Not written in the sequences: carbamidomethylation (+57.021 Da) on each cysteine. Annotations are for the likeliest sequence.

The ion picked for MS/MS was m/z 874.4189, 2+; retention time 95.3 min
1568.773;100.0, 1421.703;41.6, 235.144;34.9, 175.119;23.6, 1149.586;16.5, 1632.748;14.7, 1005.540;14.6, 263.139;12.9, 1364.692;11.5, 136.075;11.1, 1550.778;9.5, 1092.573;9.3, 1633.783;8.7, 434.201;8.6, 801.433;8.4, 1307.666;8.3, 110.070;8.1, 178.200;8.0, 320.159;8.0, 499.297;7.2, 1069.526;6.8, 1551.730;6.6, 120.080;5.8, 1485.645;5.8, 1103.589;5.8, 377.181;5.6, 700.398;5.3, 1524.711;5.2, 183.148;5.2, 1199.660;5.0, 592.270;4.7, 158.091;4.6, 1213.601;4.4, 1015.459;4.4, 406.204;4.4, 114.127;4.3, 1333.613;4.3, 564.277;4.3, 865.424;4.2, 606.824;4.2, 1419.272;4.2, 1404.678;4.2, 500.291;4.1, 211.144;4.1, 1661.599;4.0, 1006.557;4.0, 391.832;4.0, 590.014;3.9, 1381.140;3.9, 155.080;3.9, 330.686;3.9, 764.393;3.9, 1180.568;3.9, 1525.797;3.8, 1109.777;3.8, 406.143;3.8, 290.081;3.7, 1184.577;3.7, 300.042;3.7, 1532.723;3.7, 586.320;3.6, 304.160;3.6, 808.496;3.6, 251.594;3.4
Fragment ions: {"F immonium": 120.080, "y1-NH3": 158.091, "y1": 175.119, "a2": 235.144, "b2": 263.139, "y2": 304.160, "b3": 320.159, "b4": 377.181, "a5": 406.204, "b5": 434.201, "y4": 564.277, "b7": 592.270, "y6-CH4SO": 700.398, "y6": 764.393, "prec-H2O++": 865.424, "y9": 1069.526, "y11-CH4SO": 1149.586, "y11": 1213.601, "y15-CH4SO": 1421.703, "y16-CH4SO": 1568.773, "y16": 1632.748}
Rank 1: (me2)-SFGGGTGSGFTSLLM(ox)ER (90%)
Modifications: dimethylation on the N-terminus and oxidation on M15; Chemical formula: C75H118N20O26S; Monoisotopic mass: 1746.8247 Da; Precursor error: -0.8 ppm; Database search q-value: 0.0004; Observed mass: 1746.823 Da; Stretches of unproven order: G9-T11, S12-L13, L14-M15

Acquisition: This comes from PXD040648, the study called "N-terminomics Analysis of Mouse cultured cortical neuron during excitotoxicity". The sample derives from Mus musculus. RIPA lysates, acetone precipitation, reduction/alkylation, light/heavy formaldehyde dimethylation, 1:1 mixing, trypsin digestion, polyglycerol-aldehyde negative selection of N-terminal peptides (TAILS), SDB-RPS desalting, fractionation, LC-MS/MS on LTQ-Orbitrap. Recorded for this sample: strain: C57BL/6; material: primary cortical neurons (embryonic, 7 days in vitro); medium: neurobasal medium with B27; extract: N-terminal peptide enrichment (TAILS); fraction: fraction 2. Protease: trypsin. Spectra from LTQ Orbitrap, fragmentation method HCD.